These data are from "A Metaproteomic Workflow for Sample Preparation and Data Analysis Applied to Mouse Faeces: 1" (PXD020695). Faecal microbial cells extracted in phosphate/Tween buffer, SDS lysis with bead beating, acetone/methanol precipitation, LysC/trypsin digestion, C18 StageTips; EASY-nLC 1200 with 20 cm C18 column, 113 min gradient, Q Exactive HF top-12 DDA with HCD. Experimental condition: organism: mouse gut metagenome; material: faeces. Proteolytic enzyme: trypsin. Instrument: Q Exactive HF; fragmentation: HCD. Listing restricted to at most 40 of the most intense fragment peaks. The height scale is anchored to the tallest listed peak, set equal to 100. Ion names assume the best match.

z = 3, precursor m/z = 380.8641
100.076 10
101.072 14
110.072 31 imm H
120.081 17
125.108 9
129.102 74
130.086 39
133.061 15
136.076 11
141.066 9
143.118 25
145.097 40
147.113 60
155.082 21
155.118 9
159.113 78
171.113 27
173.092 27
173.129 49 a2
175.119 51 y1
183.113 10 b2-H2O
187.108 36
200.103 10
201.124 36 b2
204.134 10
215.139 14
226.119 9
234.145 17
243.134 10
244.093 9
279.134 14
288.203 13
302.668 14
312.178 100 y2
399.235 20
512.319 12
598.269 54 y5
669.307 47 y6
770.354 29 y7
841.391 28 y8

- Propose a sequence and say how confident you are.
  - ISVATAGNDHR (0.99)

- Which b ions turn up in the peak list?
  b2.

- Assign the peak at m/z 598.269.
  Ion: y5. m/z: 598.269. Corresponds to the last 5 residues (GNDHR), charge 1+.

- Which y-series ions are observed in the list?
  y1, y2, y5, y6, y7 and y8.